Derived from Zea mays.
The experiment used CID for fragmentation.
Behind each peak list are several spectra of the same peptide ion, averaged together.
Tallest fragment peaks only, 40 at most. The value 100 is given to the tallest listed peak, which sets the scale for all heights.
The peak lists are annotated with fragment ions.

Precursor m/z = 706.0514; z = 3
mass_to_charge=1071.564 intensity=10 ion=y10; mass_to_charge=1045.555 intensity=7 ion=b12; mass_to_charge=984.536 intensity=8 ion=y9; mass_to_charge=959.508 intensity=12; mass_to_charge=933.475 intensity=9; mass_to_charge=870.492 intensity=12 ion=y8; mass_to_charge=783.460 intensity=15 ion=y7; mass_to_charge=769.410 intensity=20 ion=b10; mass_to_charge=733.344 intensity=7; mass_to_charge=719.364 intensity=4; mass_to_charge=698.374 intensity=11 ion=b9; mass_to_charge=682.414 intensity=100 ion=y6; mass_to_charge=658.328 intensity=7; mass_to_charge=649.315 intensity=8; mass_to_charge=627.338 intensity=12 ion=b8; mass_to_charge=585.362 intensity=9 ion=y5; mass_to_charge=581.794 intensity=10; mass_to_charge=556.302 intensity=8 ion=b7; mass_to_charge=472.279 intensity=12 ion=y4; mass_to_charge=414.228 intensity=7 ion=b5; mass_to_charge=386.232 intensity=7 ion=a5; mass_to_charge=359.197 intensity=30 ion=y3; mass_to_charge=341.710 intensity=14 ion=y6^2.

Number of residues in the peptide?
Residue count: 22.

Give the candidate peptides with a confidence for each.
LGSGVAAAAAYLSNSTPLIPSR, very high

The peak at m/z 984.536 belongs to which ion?
m/z 984.536: y9, the last 9 residues (NSTPLIPSR), charge 1+.

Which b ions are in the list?
b5, b7, b8, b9, b10 and b12.